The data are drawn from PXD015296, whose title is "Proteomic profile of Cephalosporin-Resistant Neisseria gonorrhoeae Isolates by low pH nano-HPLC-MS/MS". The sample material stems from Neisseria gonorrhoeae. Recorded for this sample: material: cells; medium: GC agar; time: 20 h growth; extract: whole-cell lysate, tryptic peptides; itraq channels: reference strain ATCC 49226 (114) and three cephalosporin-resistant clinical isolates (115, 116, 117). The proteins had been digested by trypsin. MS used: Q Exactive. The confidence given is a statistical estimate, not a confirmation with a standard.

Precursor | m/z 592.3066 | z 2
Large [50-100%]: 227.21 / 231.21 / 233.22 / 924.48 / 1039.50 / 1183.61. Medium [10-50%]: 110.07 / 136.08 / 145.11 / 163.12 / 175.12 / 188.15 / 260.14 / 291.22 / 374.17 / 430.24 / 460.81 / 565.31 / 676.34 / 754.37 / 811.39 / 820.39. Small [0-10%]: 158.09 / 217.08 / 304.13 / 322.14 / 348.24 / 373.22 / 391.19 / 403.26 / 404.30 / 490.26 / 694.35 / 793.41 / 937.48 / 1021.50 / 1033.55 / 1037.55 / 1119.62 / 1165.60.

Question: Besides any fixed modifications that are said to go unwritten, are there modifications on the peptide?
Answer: Yes. Modification entry: an iTRAQ 4-plex tag on the N-terminus.

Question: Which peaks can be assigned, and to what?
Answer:
y1 +R 175.12
y3 +SE 391.19
y4 +V 490.26
y6 +YT 754.37
y7 +G 811.39
y8 +L 924.48
b1 +[+144.1021]-D 260.14
b2 +L 373.22
b3 +G 430.24
b5 +YT 694.35
y1-NH3 158.09
y3-NH3 374.17
b5-H2O 676.34
parent 1183.61
GYT-H2O internal 304.13
GYT internal 322.14
imm Y 136.08
cleaved tag 145.11

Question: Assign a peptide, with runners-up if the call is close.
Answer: [+144.1021]-DLGYTVSER, 99%

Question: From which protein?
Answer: branched-chain-amino-acid transaminase (ilvE, A0A1D3HEN0), residues 251 to 259; number of other genes with the same peptide: 1.

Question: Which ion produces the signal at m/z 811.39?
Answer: m/z 811.39 is assigned as y7, that is, the last 7 residues (GYTVSER), charge 1+.